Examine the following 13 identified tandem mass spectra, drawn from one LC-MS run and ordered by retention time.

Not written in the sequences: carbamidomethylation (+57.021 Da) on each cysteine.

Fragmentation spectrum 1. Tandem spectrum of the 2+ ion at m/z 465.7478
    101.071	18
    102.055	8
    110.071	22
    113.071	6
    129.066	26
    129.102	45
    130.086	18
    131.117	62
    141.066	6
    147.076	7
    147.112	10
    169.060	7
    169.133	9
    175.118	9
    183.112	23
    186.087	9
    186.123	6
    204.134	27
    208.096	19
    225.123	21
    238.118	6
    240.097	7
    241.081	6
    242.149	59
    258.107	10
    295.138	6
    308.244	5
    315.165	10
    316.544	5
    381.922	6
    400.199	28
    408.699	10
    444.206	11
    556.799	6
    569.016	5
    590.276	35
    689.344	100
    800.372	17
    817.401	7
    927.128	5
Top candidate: LQVEQEGK - confident, 99%
Calculated mass: 929.4818 Da | Matched intensity: 62%
Explained peaks:
    101.071	18 "immonium Q"
    102.055	8 "immonium E"
    110.071	22 "?"
    113.071	6 "?"
    129.066	26 "?"
    129.102	45 "y1-H2O"
    130.086	18 "y1-NH3"
    131.117	62 "?"
    141.066	6 "?"
    147.076	7 "?"
    147.112	10 "y1"
    169.060	7 "?"
    169.133	9 "?"
    175.118	9 "?"
    183.112	23 "?"
    186.087	9 "?"
    186.123	6 "y2-H2O"
    204.134	27 "y2"
    208.096	19 "?"
    225.123	21 "b2-NH3"
    238.118	6 "?"
    240.097	7 "internal EQ-H2O"
    241.081	6 "?"
    242.149	59 "b2"
    258.107	10 "internal EQ"
    295.138	6 "?"
    308.244	5 "?"
    315.165	10 "y3-H2O"
    316.544	5 "?"
    381.922	6 "?"
    400.199	28 "y7-H2O 2+"
    408.699	10 "?"
    444.206	11 "y4-NH3"
    556.799	6 "?"
    569.016	5 "?"
    590.276	35 "y5"
    689.344	100 "y6"
    800.372	17 "y7-NH3"
    817.401	7 "y7"
    927.128	5 "?"

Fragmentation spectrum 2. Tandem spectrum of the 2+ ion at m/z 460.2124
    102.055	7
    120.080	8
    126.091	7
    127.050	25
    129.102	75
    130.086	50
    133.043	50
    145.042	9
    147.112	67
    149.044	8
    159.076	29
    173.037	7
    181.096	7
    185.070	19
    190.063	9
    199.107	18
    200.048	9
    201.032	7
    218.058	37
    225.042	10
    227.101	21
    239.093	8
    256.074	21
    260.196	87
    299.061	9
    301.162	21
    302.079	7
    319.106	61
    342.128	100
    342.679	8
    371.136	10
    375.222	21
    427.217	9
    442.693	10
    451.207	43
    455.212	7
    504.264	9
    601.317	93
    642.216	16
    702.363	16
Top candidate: CGTPEDLK - confident, 99%
Calculated mass: 918.4117 Da | Matched intensity: 83%
Explained peaks:
    102.055	7 "immonium E"
    120.080	8 "?"
    126.091	7 "?"
    127.050	25 "?"
    129.102	75 "y1-H2O"
    130.086	50 "y1-NH3"
    133.043	50 "a1"
    145.042	9 "?"
    147.112	67 "y1"
    149.044	8 "?"
    159.076	29 "internal GT"
    173.037	7 "?"
    181.096	7 "internal TP-H2O"
    185.070	19 "?"
    190.063	9 "a2"
    199.107	18 "internal TP"
    200.048	9 "b2-H2O"
    201.032	7 "?"
    218.058	37 "b2"
    225.042	10 "?"
    227.101	21 "internal PE"
    239.093	8 "?"
    256.074	21 "?"
    260.196	87 "y2"
    299.061	9 "?"
    301.162	21 "y5 2+"
    302.079	7 "?"
    319.106	61 "b3"
    342.128	100 "internal PED"
    342.679	8 "y6-H2O 2+"
    371.136	10 "?"
    375.222	21 "y3"
    427.217	9 "?"
    442.693	10 "?"
    451.207	43 "p-H2O 2+"
    455.212	7 "internal PEDL"
    504.264	9 "y4"
    601.317	93 "y5"
    642.216	16 "b6-H2O"
    702.363	16 "y6"

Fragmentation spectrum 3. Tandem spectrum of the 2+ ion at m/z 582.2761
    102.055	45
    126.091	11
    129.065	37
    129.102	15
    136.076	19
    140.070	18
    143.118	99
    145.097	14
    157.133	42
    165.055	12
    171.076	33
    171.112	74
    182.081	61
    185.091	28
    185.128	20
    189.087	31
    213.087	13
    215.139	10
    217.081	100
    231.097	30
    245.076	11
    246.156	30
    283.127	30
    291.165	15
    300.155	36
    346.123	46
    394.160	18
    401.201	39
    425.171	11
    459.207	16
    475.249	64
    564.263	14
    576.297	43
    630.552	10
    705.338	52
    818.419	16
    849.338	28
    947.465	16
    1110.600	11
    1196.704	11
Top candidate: TDELETPSGSK - confident, 99%
Calculated mass: 1162.5354 Da | Matched intensity: 40%
Explained peaks:
    102.055	45 "immonium E"
    126.091	11 "?"
    129.065	37 "?"
    129.102	15 "y1-H2O"
    136.076	19 "?"
    140.070	18 "?"
    143.118	99 "?"
    145.097	14 "?"
    157.133	42 "?"
    165.055	12 "?"
    171.076	33 "?"
    171.112	74 "?"
    182.081	61 "?"
    185.091	28 "?"
    185.128	20 "?"
    189.087	31 "a2"
    213.087	13 "?"
    215.139	10 "?"
    217.081	100 "b2"
    231.097	30 "?"
    245.076	11 "?"
    246.156	30 "?"
    283.127	30 "?"
    291.165	15 "y3"
    300.155	36 "?"
    346.123	46 "b3"
    394.160	18 "?"
    401.201	39 "y8-NH3 2+"
    425.171	11 "?"
    459.207	16 "b4"
    475.249	64 "y5"
    564.263	14 "?"
    576.297	43 "y6"
    630.552	10 "?"
    705.338	52 "y7"
    818.419	16 "y8"
    849.338	28 "?"
    947.465	16 "y9"
    1110.600	11 "?"
    1196.704	11 "?"

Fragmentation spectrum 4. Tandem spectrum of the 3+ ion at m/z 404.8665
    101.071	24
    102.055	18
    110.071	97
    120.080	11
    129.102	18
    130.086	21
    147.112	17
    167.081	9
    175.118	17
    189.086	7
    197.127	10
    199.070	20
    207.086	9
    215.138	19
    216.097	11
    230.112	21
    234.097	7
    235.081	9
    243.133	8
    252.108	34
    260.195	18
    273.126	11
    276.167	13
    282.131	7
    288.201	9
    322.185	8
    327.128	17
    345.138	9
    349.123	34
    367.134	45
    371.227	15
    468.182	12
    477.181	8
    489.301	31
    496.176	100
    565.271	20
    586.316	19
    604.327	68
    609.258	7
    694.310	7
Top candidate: HNDELDTQIK - confident, 99%
Calculated mass: 1211.5782 Da | Matched intensity: 79%
Explained peaks:
    101.071	24 "immonium Q"
    102.055	18 "immonium E"
    110.071	97 "immonium H"
    120.080	11 "?"
    129.102	18 "y1-H2O"
    130.086	21 "y1-NH3"
    147.112	17 "y1"
    167.081	9 "?"
    175.118	17 "?"
    189.086	7 "?"
    197.127	10 "?"
    199.070	20 "?"
    207.086	9 "?"
    215.138	19 "internal EL-CO"
    216.097	11 "?"
    230.112	21 "internal TQ"
    234.097	7 "b2-H2O"
    235.081	9 "b2-NH3"
    243.133	8 "internal EL"
    252.108	34 "b2"
    260.195	18 "y2"
    273.126	11 "?"
    276.167	13 "?"
    282.131	7 "?"
    288.201	9 "?"
    322.185	8 "?"
    327.128	17 "internal DTQ-H2O"
    345.138	9 "internal DTQ"
    349.123	34 "b3-H2O"
    367.134	45 "b3"
    371.227	15 "y3-NH3"
    468.182	12 "a4"
    477.181	8 "?"
    489.301	31 "y4"
    496.176	100 "b4"
    565.271	20 "?"
    586.316	19 "y5-H2O"
    604.327	68 "y5"
    609.258	7 "b5"
    694.310	7 "?"

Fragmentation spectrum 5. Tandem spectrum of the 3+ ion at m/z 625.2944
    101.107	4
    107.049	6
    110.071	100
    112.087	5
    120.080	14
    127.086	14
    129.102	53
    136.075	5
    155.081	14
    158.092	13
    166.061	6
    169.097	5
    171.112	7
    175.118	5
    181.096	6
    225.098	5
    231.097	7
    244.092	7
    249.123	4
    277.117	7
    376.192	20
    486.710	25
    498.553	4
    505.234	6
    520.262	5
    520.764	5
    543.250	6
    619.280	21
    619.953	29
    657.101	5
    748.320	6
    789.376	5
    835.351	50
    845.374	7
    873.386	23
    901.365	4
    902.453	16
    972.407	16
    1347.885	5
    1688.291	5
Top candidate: KGPTEFEIHSENESGGR - confident, 99%
Calculated mass: 1872.8602 Da | Matched intensity: 74%
Explained peaks:
    101.107	4 "a1"
    107.049	6 "?"
    110.071	100 "immonium H"
    112.087	5 "immonium R-NH3"
    120.080	14 "immonium F"
    127.086	14 "internal GP-CO"
    129.102	53 "?"
    136.075	5 "?"
    155.081	14 "internal GP"
    158.092	13 "y1-NH3"
    166.061	6 "?"
    169.097	5 "b2-NH3"
    171.112	7 "?"
    175.118	5 "y1"
    181.096	6 "?"
    225.098	5 "internal HS"
    231.097	7 "internal TE"
    244.092	7 "internal EN"
    249.123	4 "internal EF-CO"
    277.117	7 "internal EF"
    376.192	20 "y4"
    486.710	25 "y9 2+"
    498.553	4 "?"
    505.234	6 "y5"
    520.262	5 "b9 2+"
    520.764	5 "b9 2+ isotope"
    543.250	6 "y10 2+"
    619.280	21 "y6"
    619.953	29 "?"
    657.101	5 "?"
    748.320	6 "y7"
    789.376	5 "b7"
    835.351	50 "y8"
    845.374	7 "?"
    873.386	23 "y16 2+"
    901.365	4 "?"
    902.453	16 "b8"
    972.407	16 "y9"
    1347.885	5 "?"
    1688.291	5 "?"

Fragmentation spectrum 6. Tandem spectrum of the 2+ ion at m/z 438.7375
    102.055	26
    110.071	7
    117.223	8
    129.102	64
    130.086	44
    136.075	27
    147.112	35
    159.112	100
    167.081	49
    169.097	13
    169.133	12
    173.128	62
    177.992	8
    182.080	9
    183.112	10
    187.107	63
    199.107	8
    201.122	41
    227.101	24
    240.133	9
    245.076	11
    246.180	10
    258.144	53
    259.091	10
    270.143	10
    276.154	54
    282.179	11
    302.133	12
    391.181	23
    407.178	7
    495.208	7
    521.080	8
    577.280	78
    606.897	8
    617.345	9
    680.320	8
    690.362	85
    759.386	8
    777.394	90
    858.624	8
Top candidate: VSLSVDEK - confident, 99%
Calculated mass: 875.4600 Da | Matched intensity: 78%
Explained peaks:
    102.055	26 "immonium E"
    110.071	7 "?"
    117.223	8 "?"
    129.102	64 "y1-H2O"
    130.086	44 "y1-NH3"
    136.075	27 "?"
    147.112	35 "y1"
    159.112	100 "a2"
    167.081	49 "?"
    169.097	13 "b2-H2O"
    169.133	12 "?"
    173.128	62 "internal SL-CO"
    177.992	8 "?"
    182.080	9 "?"
    183.112	10 "internal SL-H2O"
    187.107	63 "b2"
    199.107	8 "?"
    201.122	41 "internal SL"
    227.101	24 "?"
    240.133	9 "?"
    245.076	11 "internal DE"
    246.180	10 "?"
    258.144	53 "y2-H2O"
    259.091	10 "?"
    270.143	10 "?"
    276.154	54 "y2"
    282.179	11 "b3-H2O"
    302.133	12 "internal SVD"
    391.181	23 "y3"
    407.178	7 "?"
    495.208	7 "?"
    521.080	8 "?"
    577.280	78 "y5"
    606.897	8 "?"
    617.345	9 "?"
    680.320	8 "?"
    690.362	85 "y6"
    759.386	8 "y7-H2O"
    777.394	90 "y7"
    858.624	8 "?"

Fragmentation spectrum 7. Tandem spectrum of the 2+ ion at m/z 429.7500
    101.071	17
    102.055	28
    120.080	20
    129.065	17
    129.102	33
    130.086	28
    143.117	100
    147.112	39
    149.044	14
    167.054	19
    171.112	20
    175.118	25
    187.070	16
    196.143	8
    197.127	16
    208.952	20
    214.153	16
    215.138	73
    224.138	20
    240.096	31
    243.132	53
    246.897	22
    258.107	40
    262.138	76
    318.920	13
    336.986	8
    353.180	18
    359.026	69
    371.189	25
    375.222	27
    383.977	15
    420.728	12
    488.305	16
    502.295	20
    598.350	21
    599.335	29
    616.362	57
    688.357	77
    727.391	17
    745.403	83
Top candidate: IEQLIDK - confident, 98%
Calculated mass: 857.4858 Da | Matched intensity: 56%
Explained peaks:
    101.071	17 "immonium Q"
    102.055	28 "immonium E"
    120.080	20 "?"
    129.065	17 "?"
    129.102	33 "y1-H2O"
    130.086	28 "y1-NH3"
    143.117	100 "?"
    147.112	39 "y1"
    149.044	14 "?"
    167.054	19 "?"
    171.112	20 "?"
    175.118	25 "?"
    187.070	16 "?"
    196.143	8 "?"
    197.127	16 "?"
    208.952	20 "?"
    214.153	16 "?"
    215.138	73 "a2"
    224.138	20 "?"
    240.096	31 "internal EQ-H2O"
    243.132	53 "b2"
    246.897	22 "?"
    258.107	40 "internal EQ"
    262.138	76 "y2"
    318.920	13 "?"
    336.986	8 "?"
    353.180	18 "b3-H2O"
    359.026	69 "?"
    371.189	25 "b3"
    375.222	27 "y3"
    383.977	15 "?"
    420.728	12 "?"
    488.305	16 "y4"
    502.295	20 "?"
    598.350	21 "y5-H2O"
    599.335	29 "y5-NH3"
    616.362	57 "y5"
    688.357	77 "?"
    727.391	17 "y6-H2O"
    745.403	83 "y6"

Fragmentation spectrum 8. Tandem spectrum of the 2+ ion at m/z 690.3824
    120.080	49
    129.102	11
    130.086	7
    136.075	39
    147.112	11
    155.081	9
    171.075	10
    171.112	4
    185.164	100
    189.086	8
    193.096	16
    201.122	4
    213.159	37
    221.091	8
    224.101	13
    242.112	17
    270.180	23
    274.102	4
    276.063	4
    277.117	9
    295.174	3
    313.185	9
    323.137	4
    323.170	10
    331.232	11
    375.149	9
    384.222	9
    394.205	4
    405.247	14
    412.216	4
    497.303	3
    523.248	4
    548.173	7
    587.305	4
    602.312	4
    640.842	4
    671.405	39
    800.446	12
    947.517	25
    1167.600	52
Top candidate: VIGYFEPGSVALK - confident, 99%
Calculated mass: 1378.7497 Da | Matched intensity: 82%
Explained peaks:
    120.080	49 "immonium F"
    129.102	11 "y1-H2O"
    130.086	7 "y1-NH3"
    136.075	39 "immonium Y"
    147.112	11 "y1"
    155.081	9 "internal PG"
    171.075	10 "?"
    171.112	4 "internal IG"
    185.164	100 "a2"
    189.086	8 "?"
    193.096	16 "internal GY-CO"
    201.122	4 "?"
    213.159	37 "b2"
    221.091	8 "internal GY"
    224.101	13 "internal PGS-H2O"
    242.112	17 "internal PGS"
    270.180	23 "b3"
    274.102	4 "?"
    276.063	4 "?"
    277.117	9 "internal FE"
    295.174	3 "?"
    313.185	9 "?"
    323.137	4 "?"
    323.170	10 "?"
    331.232	11 "y3"
    375.149	9 "?"
    384.222	9 "?"
    394.205	4 "?"
    405.247	14 "?"
    412.216	4 "internal PGSVA"
    497.303	3 "?"
    523.248	4 "?"
    548.173	7 "?"
    587.305	4 "?"
    602.312	4 "?"
    640.842	4 "y12 2+"
    671.405	39 "y7"
    800.446	12 "y8"
    947.517	25 "y9"
    1167.600	52 "y11"

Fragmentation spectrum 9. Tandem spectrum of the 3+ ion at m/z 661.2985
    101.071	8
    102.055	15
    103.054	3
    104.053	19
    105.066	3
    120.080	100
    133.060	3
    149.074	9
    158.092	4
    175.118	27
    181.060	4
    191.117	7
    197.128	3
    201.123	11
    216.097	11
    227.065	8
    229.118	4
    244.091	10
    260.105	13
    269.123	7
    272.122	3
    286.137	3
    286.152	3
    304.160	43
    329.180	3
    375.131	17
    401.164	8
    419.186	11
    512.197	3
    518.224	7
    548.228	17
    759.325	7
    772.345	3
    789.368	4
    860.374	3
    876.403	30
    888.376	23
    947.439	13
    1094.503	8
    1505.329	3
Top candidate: MQDIGDVEFASQLEDER - confident, 99%
Calculated mass: 1980.8735 Da | Matched intensity: 88%
Explained peaks:
    101.071	8 "immonium Q"
    102.055	15 "immonium E"
    103.054	3 "?"
    104.053	19 "immonium M"
    105.066	3 "?"
    120.080	100 "immonium F"
    133.060	3 "?"
    149.074	9 "?"
    158.092	4 "y1-NH3"
    175.118	27 "y1"
    181.060	4 "?"
    191.117	7 "?"
    197.128	3 "?"
    201.123	11 "internal DI-CO"
    216.097	11 "internal SQ"
    227.065	8 "?"
    229.118	4 "internal DI"
    244.091	10 "internal QD"
    260.105	13 "b2"
    269.123	7 "?"
    272.122	3 "internal GDV"
    286.137	3 "internal DIG"
    286.152	3 "y2-H2O"
    304.160	43 "y2"
    329.180	3 "internal SQL"
    375.131	17 "b3"
    401.164	8 "internal DIGD"
    419.186	11 "y3"
    512.197	3 "?"
    518.224	7 "?"
    548.228	17 "y4"
    759.325	7 "b7"
    772.345	3 "y6-NH3"
    789.368	4 "y6"
    860.374	3 "a8"
    876.403	30 "y7"
    888.376	23 "b8"
    947.439	13 "y8"
    1094.503	8 "y9"
    1505.329	3 "?"

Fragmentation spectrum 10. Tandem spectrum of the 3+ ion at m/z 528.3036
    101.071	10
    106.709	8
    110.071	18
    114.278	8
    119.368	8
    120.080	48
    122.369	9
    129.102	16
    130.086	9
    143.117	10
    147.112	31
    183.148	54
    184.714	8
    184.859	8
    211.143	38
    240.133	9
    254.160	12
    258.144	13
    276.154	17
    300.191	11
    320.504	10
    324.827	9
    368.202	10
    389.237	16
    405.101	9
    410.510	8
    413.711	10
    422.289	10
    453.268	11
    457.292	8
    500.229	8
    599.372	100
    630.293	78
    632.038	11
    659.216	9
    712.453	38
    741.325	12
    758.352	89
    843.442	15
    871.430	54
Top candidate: RPNFDQIIPILEK - confident, 99%
Calculated mass: 1581.8879 Da | Matched intensity: 79%
Explained peaks:
    101.071	10 "immonium Q"
    106.709	8 "?"
    110.071	18 "?"
    114.278	8 "?"
    119.368	8 "?"
    120.080	48 "immonium F"
    122.369	9 "?"
    129.102	16 "y1-H2O"
    130.086	9 "y1-NH3"
    143.117	10 "?"
    147.112	31 "y1"
    183.148	54 "internal IP-CO"
    184.714	8 "?"
    184.859	8 "?"
    211.143	38 "internal IP"
    240.133	9 "?"
    254.160	12 "b2"
    258.144	13 "y2-H2O"
    276.154	17 "y2"
    300.191	11 "y5 2+"
    320.504	10 "?"
    324.827	9 "?"
    368.202	10 "b3"
    389.237	16 "y3"
    405.101	9 "?"
    410.510	8 "?"
    413.711	10 "?"
    422.289	10 "?"
    453.268	11 "internal PILE"
    457.292	8 "?"
    500.229	8 "?"
    599.372	100 "y5"
    630.293	78 "b5"
    632.038	11 "?"
    659.216	9 "?"
    712.453	38 "y6"
    741.325	12 "b6-NH3"
    758.352	89 "b6"
    843.442	15 "a7"
    871.430	54 "b7"

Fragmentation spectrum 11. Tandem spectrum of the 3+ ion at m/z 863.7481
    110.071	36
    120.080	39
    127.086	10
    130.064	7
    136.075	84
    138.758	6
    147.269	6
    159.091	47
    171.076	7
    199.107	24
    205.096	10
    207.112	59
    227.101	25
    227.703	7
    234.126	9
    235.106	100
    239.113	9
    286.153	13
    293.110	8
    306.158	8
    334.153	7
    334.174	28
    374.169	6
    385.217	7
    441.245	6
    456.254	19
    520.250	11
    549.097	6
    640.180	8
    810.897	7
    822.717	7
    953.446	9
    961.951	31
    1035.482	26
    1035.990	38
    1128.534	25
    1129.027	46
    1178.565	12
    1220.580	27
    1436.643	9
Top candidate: YAVWFGGSTLADTPEFYEVAHTK - fairly confident, 90%
Calculated mass: 2588.2224 Da | Matched intensity: 89%
Explained peaks:
    110.071	36 "immonium H"
    120.080	39 "immonium F"
    127.086	10 "?"
    130.064	7 "?"
    136.075	84 "immonium Y"
    138.758	6 "?"
    147.269	6 "?"
    159.091	47 "immonium W"
    171.076	7 "?"
    199.107	24 "internal TP"
    205.096	10 "internal FG"
    207.112	59 "a2"
    227.101	25 "internal PE"
    227.703	7 "?"
    234.126	9 "?"
    235.106	100 "b2"
    239.113	9 "internal HT"
    286.153	13 "internal VW"
    293.110	8 "internal YE"
    306.158	8 "internal WF-CO"
    334.153	7 "internal WF"
    334.174	28 "b3"
    374.169	6 "internal PEF"
    385.217	7 "y3"
    441.245	6 "?"
    456.254	19 "y4"
    520.250	11 "b4"
    549.097	6 "?"
    640.180	8 "?"
    810.897	7 "y14 2+"
    822.717	7 "?"
    953.446	9 "y18-NH3 2+"
    961.951	31 "y18 2+"
    1035.482	26 "y19 2+"
    1035.990	38 "y19 2+ isotope"
    1128.534	25 "y20 2+"
    1129.027	46 "y20 2+ isotope"
    1178.565	12 "?"
    1220.580	27 "y10"
    1436.643	9 "y12"

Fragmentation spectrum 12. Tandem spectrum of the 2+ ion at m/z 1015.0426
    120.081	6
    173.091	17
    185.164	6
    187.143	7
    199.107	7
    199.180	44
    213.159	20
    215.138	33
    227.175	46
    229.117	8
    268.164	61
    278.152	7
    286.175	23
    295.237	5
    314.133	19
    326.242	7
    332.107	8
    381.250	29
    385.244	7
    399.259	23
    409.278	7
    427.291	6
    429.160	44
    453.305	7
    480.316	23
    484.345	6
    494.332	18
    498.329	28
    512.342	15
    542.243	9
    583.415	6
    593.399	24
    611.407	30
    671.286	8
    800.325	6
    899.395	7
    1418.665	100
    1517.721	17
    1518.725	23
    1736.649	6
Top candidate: LLATLVPTDDLEEVEIMK - fairly confident, 90%
Calculated mass: 2028.0701 Da | Matched intensity: 86%
Explained peaks:
    120.081	6 "?"
    173.091	17 "internal AT"
    185.164	6 "internal LV-CO"
    187.143	7 "internal TL-CO"
    199.107	7 "internal PT"
    199.180	44 "a2"
    213.159	20 "internal LV"
    215.138	33 "internal TL"
    227.175	46 "b2"
    229.117	8 "internal DL"
    268.164	61 "internal LAT-H2O"
    278.152	7 "y2"
    286.175	23 "internal LAT"
    295.237	5 "?"
    314.133	19 "internal PTD"
    326.242	7 "?"
    332.107	8 "internal TDD"
    381.250	29 "b4-H2O"
    385.244	7 "internal ATLV"
    399.259	23 "b4"
    409.278	7 "?"
    427.291	6 "?"
    429.160	44 "internal PTDD"
    453.305	7 "?"
    480.316	23 "?"
    484.345	6 "a5"
    494.332	18 "b5-H2O"
    498.329	28 "?"
    512.342	15 "b5"
    542.243	9 "internal PTDDL"
    583.415	6 "a6"
    593.399	24 "b6-H2O"
    611.407	30 "b6"
    671.286	8 "internal PTDDLE"
    800.325	6 "?"
    899.395	7 "?"
    1418.665	100 "y12"
    1517.721	17 "y13"
    1518.725	23 "y13 isotope"
    1736.649	6 "?"

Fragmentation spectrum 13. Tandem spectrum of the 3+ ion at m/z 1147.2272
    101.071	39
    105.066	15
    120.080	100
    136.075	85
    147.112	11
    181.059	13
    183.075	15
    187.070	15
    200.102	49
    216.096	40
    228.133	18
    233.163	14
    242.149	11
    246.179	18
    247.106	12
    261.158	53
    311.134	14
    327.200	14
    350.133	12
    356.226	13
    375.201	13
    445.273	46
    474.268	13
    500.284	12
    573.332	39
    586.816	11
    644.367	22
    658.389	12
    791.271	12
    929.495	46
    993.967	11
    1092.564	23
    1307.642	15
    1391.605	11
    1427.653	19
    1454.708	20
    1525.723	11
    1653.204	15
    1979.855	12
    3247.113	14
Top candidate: IFVGGIAYDVTNEDLSQYFSQYGEVAQAQVK - fairly confident, 90%
Calculated mass: 3438.6620 Da | Matched intensity: 79%
Explained peaks:
    101.071	39 "immonium Q"
    105.066	15 "?"
    120.080	100 "immonium F"
    136.075	85 "immonium Y"
    147.112	11 "y1"
    181.059	13 "?"
    183.075	15 "?"
    187.070	15 "internal GE"
    200.102	49 "internal AQ"
    216.096	40 "internal TN"
    228.133	18 "internal QV"
    233.163	14 "a2"
    242.149	11 "internal GIA"
    246.179	18 "y2"
    247.106	12 "?"
    261.158	53 "b2"
    311.134	14 "internal YF"
    327.200	14 "internal VGGI"
    350.133	12 "internal AYD"
    356.226	13 "y3-H2O"
    375.201	13 "?"
    445.273	46 "y4"
    474.268	13 "b5"
    500.284	12 "?"
    573.332	39 "y5"
    586.816	11 "?"
    644.367	22 "y6"
    658.389	12 "b7"
    791.271	12 "?"
    929.495	46 "y9"
    993.967	11 "?"
    1092.564	23 "y10"
    1307.642	15 "y12"
    1391.605	11 "?"
    1427.653	19 "?"
    1454.708	20 "y13"
    1525.723	11 "?"
    1653.204	15 "?"
    1979.855	12 "?"
    3247.113	14 "?"

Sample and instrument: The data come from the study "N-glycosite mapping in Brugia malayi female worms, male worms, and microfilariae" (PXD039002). The analysed material came from Brugia malayi. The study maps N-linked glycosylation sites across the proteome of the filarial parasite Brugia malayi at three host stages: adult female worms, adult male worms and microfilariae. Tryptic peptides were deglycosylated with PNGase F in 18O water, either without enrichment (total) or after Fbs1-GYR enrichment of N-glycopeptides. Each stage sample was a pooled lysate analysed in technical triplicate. Recorded for this sample: material: whole worms; time: adult female; treatment: PNGase F deglycosylation in 18O water; extract: total tryptic peptides (no enrichment). The protein sample was treated with trypsin for digestion. Note that the data were acquired on Q Exactive with HCD fragmentation.